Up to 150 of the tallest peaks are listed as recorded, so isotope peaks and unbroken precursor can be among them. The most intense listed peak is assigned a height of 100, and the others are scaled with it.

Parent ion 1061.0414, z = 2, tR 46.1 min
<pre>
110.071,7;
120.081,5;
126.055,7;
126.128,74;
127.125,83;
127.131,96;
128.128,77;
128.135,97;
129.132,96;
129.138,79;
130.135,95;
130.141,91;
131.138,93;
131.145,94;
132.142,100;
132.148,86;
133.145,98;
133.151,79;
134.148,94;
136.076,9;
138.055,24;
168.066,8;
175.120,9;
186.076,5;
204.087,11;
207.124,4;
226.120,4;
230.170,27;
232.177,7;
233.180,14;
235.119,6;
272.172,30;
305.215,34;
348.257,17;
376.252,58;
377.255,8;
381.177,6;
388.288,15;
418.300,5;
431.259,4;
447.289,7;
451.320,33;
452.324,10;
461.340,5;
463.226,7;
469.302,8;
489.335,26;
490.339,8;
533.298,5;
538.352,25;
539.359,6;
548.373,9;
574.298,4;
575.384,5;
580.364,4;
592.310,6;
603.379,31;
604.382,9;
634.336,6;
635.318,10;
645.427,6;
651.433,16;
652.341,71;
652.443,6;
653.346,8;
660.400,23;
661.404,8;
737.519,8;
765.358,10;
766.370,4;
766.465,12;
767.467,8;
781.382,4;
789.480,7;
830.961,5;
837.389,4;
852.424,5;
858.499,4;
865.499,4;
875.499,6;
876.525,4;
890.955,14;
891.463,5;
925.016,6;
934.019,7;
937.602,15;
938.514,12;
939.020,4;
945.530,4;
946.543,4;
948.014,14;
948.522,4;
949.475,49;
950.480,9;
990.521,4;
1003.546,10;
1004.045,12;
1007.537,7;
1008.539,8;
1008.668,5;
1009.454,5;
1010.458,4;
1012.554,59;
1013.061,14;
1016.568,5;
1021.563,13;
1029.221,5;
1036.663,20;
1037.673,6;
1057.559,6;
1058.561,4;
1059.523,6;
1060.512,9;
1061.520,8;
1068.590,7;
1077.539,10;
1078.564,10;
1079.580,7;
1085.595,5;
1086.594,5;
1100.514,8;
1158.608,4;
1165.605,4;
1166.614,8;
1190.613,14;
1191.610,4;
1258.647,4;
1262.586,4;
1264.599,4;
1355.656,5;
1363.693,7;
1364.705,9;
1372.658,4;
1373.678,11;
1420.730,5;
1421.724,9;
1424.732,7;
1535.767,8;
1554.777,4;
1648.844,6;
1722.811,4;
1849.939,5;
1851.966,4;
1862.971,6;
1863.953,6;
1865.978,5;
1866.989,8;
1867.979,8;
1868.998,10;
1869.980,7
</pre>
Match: [TMTpro]-AINGPTSAS[Phospho]GDDISK[TMTpro] [very high]
Modifications: a TMTpro tag on the N-terminus, phosphorylation on S9 and a TMTpro tag on K15 | Molecular formula: C74[13C]14H148N19[15N]4O34P | Monoisotopic mass: 2120.0648 Da | Explained intensity: 67% | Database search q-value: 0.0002 | Species: Homo sapiens | Residues the ladder does not order: P5-T6, G10-D11
Identified fragments: 126.128 is reporter; 127.125 is reporter; 127.131 is reporter; 128.128 is reporter; 128.135 is reporter; 129.132 is reporter; 129.138 is reporter; 130.135 is reporter; 130.141 is reporter; 131.138 is reporter; 131.145 is reporter; 132.142 is reporter; 132.148 is reporter; 133.145 is reporter; 133.151 is reporter; 134.148 is reporter; 305.215 is intact tag; 348.257 is a1; 376.252 is b1; 377.255 is b1 iso1; 451.320 is y1; 452.324 is y1 iso1; 461.340 is a2; 489.335 is b2; 490.339 is b2 iso1; 538.352 is y2; 539.359 is y2 iso1; 575.384 is a3; 603.379 is b3; 604.382 is b3 iso1; 651.433 is y3; 660.400 is b4; 661.404 is b4 iso1; 766.465 is y4; 767.467 is y4 iso1; 858.499 is b6; 938.514 is y6; 945.530 is b7; 1007.537 is y7-H3PO4; 1008.539 is y7-H3PO4 iso1; 1016.568 is b8; 1078.564 is y8-H3PO4; 1085.595 is b9-H3PO4; 1086.594 is b9-H3PO4 iso1; 1165.605 is y9-H3PO4; 1363.693 is y11-H3PO4; 1364.705 is y11-H3PO4 iso1; 1372.658 is b12-H3PO4; 1420.730 is y12-H3PO4; 1421.724 is y12-H3PO4 iso1

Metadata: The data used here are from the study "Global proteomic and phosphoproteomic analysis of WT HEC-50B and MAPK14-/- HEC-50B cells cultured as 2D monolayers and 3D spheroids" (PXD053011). This sample is of Homo sapiens origin. The proteins were cleaved with trypsin. Peptides were fragmented with HCD and the spectra were recorded on Orbitrap Exploris 480.